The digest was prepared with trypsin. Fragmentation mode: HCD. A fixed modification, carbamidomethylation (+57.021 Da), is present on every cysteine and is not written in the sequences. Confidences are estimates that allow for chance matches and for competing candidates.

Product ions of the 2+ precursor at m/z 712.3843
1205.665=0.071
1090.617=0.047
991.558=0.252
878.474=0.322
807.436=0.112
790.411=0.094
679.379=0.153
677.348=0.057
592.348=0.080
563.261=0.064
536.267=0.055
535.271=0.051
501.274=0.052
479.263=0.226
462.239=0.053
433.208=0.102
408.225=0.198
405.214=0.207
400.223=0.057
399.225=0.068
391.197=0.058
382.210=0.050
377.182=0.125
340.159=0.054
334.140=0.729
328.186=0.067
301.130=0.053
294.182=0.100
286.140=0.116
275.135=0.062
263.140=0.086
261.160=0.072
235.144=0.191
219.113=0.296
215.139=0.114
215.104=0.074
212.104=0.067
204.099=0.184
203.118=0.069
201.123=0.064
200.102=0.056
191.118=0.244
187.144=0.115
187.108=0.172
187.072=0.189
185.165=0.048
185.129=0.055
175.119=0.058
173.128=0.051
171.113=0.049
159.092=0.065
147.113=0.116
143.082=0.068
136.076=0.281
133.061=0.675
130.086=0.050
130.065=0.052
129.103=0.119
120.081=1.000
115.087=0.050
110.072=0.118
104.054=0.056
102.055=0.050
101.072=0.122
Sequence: FADVLAQSIANFK
Estimated confidence: 0.99
Close rivals: none
PTMs: none | Molecular formula: C66H102N16O19 | Theoretical neutral mass: 1422.7507 Da | Matched intensity: 64% | Cleavages seen: 11 of 12 | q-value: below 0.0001 | Stretches of unproven order: F1-A2
Ion assignments:
- Imm-Q, 101.07
- Imm-F, 120.08
- y1-H2O, 129.10
- y1-NH3, 130.09
- y1, 147.11
- int(SI-CO), 173.13
- int(LA), 185.13
- int(AD), 187.07
- int(DV-CO), 187.11
- a2, 191.12
- int(AQ), 200.10
- int(SI), 201.12
- int(DV), 215.10
- b2, 219.11
- int(ADV), 286.14
- y2, 294.18
- int(DVL), 328.19
- b3, 334.14
- y3-NH3, 391.20
- int(ADVL), 399.23
- a4, 405.21
- y3, 408.23
- b4, 433.21
- y4-NH3, 462.24
- y4, 479.26
- y5, 592.35
- y6, 679.38
- y7-NH3, 790.41
- y7, 807.44
- y8, 878.47
- y9, 991.56
- y10, 1090.62
- y11, 1205.67